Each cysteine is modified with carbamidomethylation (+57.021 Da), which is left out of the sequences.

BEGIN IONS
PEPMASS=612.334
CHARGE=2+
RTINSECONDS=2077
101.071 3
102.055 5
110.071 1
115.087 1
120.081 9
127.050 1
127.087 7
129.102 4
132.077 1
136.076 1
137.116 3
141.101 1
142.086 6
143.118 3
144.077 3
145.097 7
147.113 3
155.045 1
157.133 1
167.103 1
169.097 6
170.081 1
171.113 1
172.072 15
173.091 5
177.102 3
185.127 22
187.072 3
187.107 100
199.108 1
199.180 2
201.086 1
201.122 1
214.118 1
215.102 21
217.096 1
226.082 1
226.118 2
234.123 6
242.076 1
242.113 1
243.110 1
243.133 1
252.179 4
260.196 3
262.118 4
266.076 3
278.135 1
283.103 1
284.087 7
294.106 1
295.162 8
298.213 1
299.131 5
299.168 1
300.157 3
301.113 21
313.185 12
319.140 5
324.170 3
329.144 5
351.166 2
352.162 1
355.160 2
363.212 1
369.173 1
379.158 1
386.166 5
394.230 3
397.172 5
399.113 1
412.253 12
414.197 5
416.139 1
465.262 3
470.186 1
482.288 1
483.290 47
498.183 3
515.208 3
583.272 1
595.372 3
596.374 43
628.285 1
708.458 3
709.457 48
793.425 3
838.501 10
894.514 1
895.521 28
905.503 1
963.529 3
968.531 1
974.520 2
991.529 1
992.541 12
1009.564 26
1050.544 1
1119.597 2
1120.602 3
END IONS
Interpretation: DVNGELIAVQR[Label:13C(6)15N(4)] (99%)
Calculated monoisotopic mass: 1222.6545 Da | Intensity explained: 72% | Precursor neutral mass: 1222.653 Da | Order not shown by the fragments: D1-V2
Peak assignments: {"Q immonium": 101.07, "E immonium": 102.06, "int. AV-CO": 143.12, "int. NG-CO": 144.08, "int. AV": 171.11, "int. NG": 172.07, "y1": 185.13, "int. GE": 187.07, "a2": 187.11, "int. VN": 214.12, "b2": 215.10, "int. EL": 243.13, "int. NGE-H2O": 283.10, "int. LIA": 298.21, "int. AVQ": 299.17, "int. GEL": 300.16, "int. NGE": 301.11, "y2": 313.19, "b3": 329.14, "b4": 386.17, "y3": 412.25, "int. NGEL": 414.20, "y4": 483.29, "b5-NH3": 498.18, "b5": 515.21, "y5": 596.37, "y6": 709.46, "y7": 838.50, "y8": 895.52, "y9-NH3": 992.54, "y9": 1009.56}

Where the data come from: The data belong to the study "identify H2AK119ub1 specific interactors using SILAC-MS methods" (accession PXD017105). The analysed material came from Homo sapiens. Experimental condition: strain: HEK293T; material: nuclear extract pull-down; extract: mononucleosome pull-down, in-gel digest; bait: H2AK119ub1 mononucleosome and unmodified H2A mononucleosome mixed. Proteolysis was carried out with trypsin. Spectra were recorded on Q Exactive using HCD fragmentation.